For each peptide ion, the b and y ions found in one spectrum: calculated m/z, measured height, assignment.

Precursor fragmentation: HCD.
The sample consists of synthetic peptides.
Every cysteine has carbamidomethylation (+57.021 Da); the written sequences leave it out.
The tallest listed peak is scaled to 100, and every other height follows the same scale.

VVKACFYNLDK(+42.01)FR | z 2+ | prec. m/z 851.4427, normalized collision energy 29
Peak: 175.119 / 8 y1; Peak: 199.144 / 11 b2; Peak: 322.187 / 6 y2; Peak: 327.239 / 7 b3; Peak: 398.276 / 25 b4; Peak: 492.293 / 24 y3; Peak: 558.307 / 8 b5; Peak: 607.320 / 11 y4;
Peak: 705.375 / 5 b6; Peak: 720.404 / 9 y5; Peak: 752.374 / 100 y11(2+); Peak: 801.909 / 15 y12(2+); Peak: 834.447 / 22 y6; Peak: 868.439 / 4 b7; Peak: 997.510 / 30 y7; Peak: 1144.579 / 31 y8;
Peak: 1210.593 / 3 b10; Peak: 1304.609 / 51 y9; Peak: 1375.646 / 60 y10; Peak: 1503.741 / 12 y11

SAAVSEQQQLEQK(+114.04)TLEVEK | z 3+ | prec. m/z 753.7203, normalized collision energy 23
Peak: 147.113 / 1 y1; Peak: 159.076 / 17 b2; Peak: 230.114 / 35 b3; Peak: 276.155 / 3 y2; Peak: 329.182 / 15 b4; Peak: 375.224 / 4 y3; Peak: 416.214 / 3 b5; Peak: 480.772 / 1 y7(2+);
Peak: 504.266 / 3 y4; Peak: 544.801 / 2 y8(2+); Peak: 609.322 / 5 y9(2+); Peak: 617.350 / 2 y5; Peak: 665.864 / 4 y10(2+); Peak: 673.315 / 1 b7; Peak: 718.398 / 5 y6; Peak: 729.894 / 3 y11(2+);
Peak: 793.923 / 6 y12(2+); Peak: 801.374 / 1 b8; Peak: 857.952 / 9 y13(2+); Peak: 922.473 / 13 y14(2+); Peak: 929.432 / 1 b9; Peak: 960.536 / 2 y7; Peak: 965.989 / 100 y15(2+); Peak: 1015.524 / 25 y16(2+);
Peak: 1042.516 / 3 b10; Peak: 1051.042 / 23 y17(2+); Peak: 1088.595 / 2 y8; Peak: 1217.637 / 3 y9; Peak: 1330.721 / 2 y10; Peak: 1458.780 / 1 y11

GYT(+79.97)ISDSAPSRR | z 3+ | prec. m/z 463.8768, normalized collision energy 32
Peak: 175.119 / 28 y1; Peak: 221.092 / 6 b2; Peak: 293.675 / 3 y5(2+); Peak: 337.191 / 70 y6(2+); Peak: 394.704 / 11 y7(2+); Peak: 402.106 / 6 b3; Peak: 438.220 / 100 y8(2+); Peak: 494.762 / 42 y9(2+);
Peak: 515.305 / 4 y4; Peak: 875.433 / 3 y8

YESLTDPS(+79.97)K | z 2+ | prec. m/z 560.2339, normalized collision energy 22
Peak: 147.113 / 6 y1; Peak: 293.113 / 95 b2; Peak: 380.145 / 13 b3; Peak: 411.164 / 18 y3; Peak: 493.229 / 8 b4; Peak: 526.191 / 10 y4; Peak: 594.277 / 3 b5; Peak: 627.239 / 20 y5;
Peak: 709.304 / 16 b6; Peak: 740.323 / 9 y6; Peak: 827.355 / 100 y7; Peak: 956.397 / 7 y8